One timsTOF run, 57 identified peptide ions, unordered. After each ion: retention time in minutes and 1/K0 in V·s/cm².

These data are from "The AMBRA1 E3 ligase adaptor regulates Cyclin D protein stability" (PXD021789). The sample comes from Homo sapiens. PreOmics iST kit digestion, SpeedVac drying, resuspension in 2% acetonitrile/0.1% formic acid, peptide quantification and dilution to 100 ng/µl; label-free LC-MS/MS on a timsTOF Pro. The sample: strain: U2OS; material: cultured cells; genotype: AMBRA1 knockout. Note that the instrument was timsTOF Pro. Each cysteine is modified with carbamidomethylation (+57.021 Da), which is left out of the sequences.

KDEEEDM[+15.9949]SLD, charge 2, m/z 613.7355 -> 1/K0 0.900, RT 1.5 min
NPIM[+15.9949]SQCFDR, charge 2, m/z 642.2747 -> 1/K0 0.928, RT 10.8 min
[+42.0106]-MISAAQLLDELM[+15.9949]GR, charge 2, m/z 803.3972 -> 1/K0 1.098, RT 40.6 min
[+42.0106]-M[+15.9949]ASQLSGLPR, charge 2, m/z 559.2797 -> 1/K0 0.882, RT 15.2 min
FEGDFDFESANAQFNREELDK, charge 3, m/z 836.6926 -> 1/K0 0.984, RT 22.8 min
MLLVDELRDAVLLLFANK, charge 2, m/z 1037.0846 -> 1/K0 1.240, RT 47.0 min
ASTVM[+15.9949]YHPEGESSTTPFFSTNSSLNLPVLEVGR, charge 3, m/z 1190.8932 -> 1/K0 1.124, RT 31.1 min
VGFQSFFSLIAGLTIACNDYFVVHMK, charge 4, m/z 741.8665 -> 1/K0 0.975, RT 46.9 min
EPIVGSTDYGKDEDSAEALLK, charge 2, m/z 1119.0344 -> 1/K0 1.236, RT 20.9 min
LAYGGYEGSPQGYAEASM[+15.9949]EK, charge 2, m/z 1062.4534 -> 1/K0 1.188, RT 16.1 min
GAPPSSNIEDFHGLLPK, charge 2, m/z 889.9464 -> 1/K0 1.143, RT 21.8 min
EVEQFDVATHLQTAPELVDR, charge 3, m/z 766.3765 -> 1/K0 0.931, RT 23.2 min
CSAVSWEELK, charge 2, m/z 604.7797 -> 1/K0 0.930, RT 17.4 min
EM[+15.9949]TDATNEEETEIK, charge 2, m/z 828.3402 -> 1/K0 1.051, RT 7.8 min
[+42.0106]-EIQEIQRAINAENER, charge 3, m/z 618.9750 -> 1/K0 0.901, RT 26.9 min
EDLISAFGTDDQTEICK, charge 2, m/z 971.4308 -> 1/K0 1.147, RT 22.9 min
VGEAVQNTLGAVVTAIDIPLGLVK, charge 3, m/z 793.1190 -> 1/K0 1.069, RT 42.7 min
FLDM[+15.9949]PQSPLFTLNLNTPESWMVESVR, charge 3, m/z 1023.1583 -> 1/K0 1.079, RT 38.6 min
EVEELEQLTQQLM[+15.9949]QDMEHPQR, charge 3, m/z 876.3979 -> 1/K0 1.051, RT 31.9 min
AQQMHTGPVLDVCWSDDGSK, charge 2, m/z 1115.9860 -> 1/K0 1.234, RT 19.7 min
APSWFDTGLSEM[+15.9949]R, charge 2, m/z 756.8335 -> 1/K0 1.009, RT 21.7 min
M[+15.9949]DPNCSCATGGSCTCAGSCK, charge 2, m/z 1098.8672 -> 1/K0 1.190, RT 4.8 min
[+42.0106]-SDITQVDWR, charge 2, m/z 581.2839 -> 1/K0 0.887, RT 15.8 min
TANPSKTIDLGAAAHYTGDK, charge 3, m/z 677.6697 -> 1/K0 0.886, RT 9.1 min
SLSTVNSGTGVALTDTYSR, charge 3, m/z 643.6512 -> 1/K0 0.908, RT 26.5 min
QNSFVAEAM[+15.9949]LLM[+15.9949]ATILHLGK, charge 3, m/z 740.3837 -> 1/K0 0.991, RT 40.0 min
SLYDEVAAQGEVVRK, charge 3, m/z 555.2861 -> 1/K0 0.866, RT 17.9 min
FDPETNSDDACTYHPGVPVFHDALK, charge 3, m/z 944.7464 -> 1/K0 1.040, RT 20.8 min
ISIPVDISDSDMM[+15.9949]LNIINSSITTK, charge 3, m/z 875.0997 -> 1/K0 1.004, RT 32.9 min
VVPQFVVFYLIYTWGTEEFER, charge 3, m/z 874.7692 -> 1/K0 0.982, RT 47.1 min
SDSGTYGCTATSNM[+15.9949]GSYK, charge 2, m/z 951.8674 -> 1/K0 1.100, RT 7.3 min
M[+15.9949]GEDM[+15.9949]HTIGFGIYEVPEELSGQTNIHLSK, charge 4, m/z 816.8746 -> 1/K0 1.049, RT 27.4 min
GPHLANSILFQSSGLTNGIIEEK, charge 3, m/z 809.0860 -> 1/K0 1.030, RT 26.5 min
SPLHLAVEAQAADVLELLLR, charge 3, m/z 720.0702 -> 1/K0 0.905, RT 40.9 min
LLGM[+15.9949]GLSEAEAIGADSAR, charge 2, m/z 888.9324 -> 1/K0 1.102, RT 21.2 min
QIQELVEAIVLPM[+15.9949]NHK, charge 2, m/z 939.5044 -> 1/K0 1.200, RT 27.6 min
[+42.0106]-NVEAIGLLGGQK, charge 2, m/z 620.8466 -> 1/K0 0.947, RT 8.6 min
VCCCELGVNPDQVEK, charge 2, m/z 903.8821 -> 1/K0 1.087, RT 15.2 min
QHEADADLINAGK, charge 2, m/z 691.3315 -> 1/K0 0.983, RT 8.9 min
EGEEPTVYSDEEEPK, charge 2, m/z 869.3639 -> 1/K0 1.097, RT 10.9 min
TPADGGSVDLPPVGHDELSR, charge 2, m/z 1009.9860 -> 1/K0 1.179, RT 29.3 min
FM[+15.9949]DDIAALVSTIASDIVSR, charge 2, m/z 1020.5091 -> 1/K0 1.202, RT 45.9 min
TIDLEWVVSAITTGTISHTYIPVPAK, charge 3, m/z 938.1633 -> 1/K0 1.058, RT 42.5 min
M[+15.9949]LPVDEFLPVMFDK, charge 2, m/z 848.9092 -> 1/K0 1.081, RT 34.8 min
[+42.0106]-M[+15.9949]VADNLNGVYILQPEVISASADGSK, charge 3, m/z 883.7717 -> 1/K0 1.001, RT 32.5 min
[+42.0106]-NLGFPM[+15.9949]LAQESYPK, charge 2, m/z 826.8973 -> 1/K0 1.091, RT 19.8 min
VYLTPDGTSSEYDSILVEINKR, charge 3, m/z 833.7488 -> 1/K0 1.055, RT 27.1 min
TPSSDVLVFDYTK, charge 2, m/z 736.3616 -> 1/K0 1.019, RT 22.0 min
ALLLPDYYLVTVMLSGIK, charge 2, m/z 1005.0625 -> 1/K0 1.219, RT 45.3 min
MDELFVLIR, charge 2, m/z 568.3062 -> 1/K0 0.900, RT 28.9 min
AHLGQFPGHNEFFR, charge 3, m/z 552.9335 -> 1/K0 0.871, RT 17.6 min
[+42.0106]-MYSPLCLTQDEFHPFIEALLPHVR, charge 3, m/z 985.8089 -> 1/K0 1.174, RT 42.1 min
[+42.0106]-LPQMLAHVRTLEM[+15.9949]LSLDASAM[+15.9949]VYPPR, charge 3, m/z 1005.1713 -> 1/K0 1.034, RT 41.3 min
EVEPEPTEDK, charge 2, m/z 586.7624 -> 1/K0 0.875, RT 4.1 min
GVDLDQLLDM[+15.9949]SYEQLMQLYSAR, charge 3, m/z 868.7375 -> 1/K0 1.047, RT 43.4 min
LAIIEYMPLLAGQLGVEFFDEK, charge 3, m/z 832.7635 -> 1/K0 1.071, RT 45.4 min
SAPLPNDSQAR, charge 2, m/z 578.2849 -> 1/K0 0.899, RT 6.2 min